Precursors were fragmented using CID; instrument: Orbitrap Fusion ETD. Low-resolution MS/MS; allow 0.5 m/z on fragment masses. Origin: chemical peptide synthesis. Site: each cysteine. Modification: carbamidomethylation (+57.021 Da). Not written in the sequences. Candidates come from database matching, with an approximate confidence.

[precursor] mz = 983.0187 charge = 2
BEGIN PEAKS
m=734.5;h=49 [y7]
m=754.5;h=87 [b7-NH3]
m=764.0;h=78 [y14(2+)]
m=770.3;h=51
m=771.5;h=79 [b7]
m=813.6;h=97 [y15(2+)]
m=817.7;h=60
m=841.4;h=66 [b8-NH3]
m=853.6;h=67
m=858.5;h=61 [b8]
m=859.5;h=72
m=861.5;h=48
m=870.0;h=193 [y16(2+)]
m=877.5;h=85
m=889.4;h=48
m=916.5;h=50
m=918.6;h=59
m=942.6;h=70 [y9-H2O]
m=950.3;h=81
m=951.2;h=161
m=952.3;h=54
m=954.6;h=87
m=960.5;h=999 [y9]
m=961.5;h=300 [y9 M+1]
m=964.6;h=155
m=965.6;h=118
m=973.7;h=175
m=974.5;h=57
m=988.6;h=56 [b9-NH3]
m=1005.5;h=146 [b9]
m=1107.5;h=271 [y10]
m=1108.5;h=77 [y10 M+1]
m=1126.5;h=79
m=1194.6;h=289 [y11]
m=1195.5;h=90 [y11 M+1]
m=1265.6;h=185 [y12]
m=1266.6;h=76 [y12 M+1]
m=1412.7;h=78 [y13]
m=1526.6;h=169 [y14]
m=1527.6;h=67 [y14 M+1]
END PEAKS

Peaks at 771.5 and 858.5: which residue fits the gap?
Spacing 87.0 -> serine (S), residue mass 87.0.

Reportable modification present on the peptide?
Yes, this peptide has oxidation on M6.

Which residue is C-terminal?
The residue is lysine (K).

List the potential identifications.
LILVNM[+15.9949]ASFPECTAAAIK
Confidence: secure
Other candidates: n/a

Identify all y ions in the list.
y7, y9, y10, y11, y12, y13, y14, y15 and y16.

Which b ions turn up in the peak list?
b7, b8 and b9.

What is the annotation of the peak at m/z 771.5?
The peak at m/z 771.5 comes from b7, that is, the first 7 residues (LILVNMA), charge 1+.

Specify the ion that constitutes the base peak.
What appears at m/z 960.5 is y9, namely the last 9 residues (PECTAAAIK), charge 1+.